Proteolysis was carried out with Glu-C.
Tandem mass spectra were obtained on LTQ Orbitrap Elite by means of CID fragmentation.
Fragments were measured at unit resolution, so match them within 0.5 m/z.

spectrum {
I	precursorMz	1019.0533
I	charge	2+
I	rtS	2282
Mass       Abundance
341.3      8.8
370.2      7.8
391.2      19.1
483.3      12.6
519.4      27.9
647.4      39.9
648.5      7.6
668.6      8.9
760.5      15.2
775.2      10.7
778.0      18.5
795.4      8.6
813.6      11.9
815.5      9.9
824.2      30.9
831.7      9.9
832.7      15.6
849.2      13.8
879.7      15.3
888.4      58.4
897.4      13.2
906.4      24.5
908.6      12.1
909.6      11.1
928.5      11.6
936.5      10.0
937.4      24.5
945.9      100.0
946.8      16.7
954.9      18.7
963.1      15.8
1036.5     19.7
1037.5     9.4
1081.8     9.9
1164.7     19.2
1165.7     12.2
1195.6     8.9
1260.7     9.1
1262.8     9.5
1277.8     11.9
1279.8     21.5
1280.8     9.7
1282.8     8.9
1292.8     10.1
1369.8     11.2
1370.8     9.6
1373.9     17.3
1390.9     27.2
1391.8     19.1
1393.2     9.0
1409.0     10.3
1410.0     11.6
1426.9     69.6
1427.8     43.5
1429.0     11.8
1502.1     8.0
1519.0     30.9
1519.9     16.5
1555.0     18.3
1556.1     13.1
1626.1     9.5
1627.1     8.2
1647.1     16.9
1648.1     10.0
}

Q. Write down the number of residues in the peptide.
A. 19 residues in total.

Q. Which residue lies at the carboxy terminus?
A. Glutamate (E).

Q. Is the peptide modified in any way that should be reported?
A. No modifications to list.

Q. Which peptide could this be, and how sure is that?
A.
1. IINAAKGSSNSYAIKKKDE, probability 0.99

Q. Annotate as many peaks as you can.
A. 391.2 = y_3; 519.4 = y_4; 647.4 = y_5; 760.5 = y_6; 831.7 = y_7; 1081.8 = y_9; 1195.6 = y_10; 1282.8 = y_11; 1369.8 = y_12; 1426.9 = y_13; 1555.0 = y_14; 778.0 = y_14(2+); 1626.1 = y_15; 849.2 = y_16(2+); 906.4 = y_17(2+); 341.3 = b_3; 483.3 = b_5; 668.6 = b_7; 1277.8 = b_13; 1390.9 = b_14; 1519.0 = b_15; 1647.1 = b_16; 824.2 = b_16(2+); 888.4 = b_17(2+); 945.9 = b_18(2+); 1260.7 = b_13-NH3; 1373.9 = b_14-NH3; 1502.1 = b_15-NH3; 813.6 = y_7-H2O or y_15(2+); 648.5 = y_5 iso1; 1370.8 = y_12 iso1; 1391.8 = b_14 iso1; 1427.8 = y_13 iso1; 1519.9 = b_15 iso1; 1556.1 = y_14 iso1; 1627.1 = y_15 iso1; 1648.1 = b_16 iso1

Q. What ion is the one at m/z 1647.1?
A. Identity of m/z 1647.1: b_16 - the first 16 residues (IINAAKGSSNSYAIKK), charge 1+.

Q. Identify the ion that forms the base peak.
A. The signal at m/z 945.9 corresponds to b_18(2+), namely the first 18 residues (IINAAKGSSNSYAIKKKD), charge 2+.